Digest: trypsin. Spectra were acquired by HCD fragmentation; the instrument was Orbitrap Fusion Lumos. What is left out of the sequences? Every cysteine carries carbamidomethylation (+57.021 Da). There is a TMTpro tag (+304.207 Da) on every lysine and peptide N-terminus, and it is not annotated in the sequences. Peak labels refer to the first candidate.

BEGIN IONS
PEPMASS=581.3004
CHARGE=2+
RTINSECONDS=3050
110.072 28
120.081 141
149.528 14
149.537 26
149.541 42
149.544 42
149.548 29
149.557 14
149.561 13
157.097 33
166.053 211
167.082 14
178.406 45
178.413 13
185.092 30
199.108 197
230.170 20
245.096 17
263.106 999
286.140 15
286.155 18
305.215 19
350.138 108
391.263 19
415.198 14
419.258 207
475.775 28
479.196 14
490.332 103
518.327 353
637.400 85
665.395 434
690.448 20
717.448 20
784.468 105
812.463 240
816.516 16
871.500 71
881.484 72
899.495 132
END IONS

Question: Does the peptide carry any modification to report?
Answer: Yes. Mods: oxidation on M7.

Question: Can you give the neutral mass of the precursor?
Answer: 1160.586 Da = 2 × (m/z − 1.00728).

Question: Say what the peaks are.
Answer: 166.053 y1 | 263.106 y2 | 350.138 y3 | 419.258 b1 | 518.327 b2 | 665.395 b3 | 812.463 b4 | 899.495 b5 | 199.108 y2-CH4SO | 245.096 y2-H2O | 286.140 y3-CH4SO | 479.196 y4-H2O | 881.484 b5-H2O | 391.263 a1 | 490.332 a2 | 637.400 a3 | 784.468 a4 | 871.500 a5 | 157.097 internal-SP-CO | 167.082 internal-SP-H2O | 185.092 internal-SP | 120.081 imm F | 305.215 cleaved tag

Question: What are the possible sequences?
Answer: NVFFSPM[Oxidation], 0.99

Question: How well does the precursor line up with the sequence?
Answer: Expected m/z 581.3003; deviation +0.2 ppm.

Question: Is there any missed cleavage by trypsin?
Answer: No, none.

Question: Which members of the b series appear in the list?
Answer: b1, b2, b3, b4 and b5.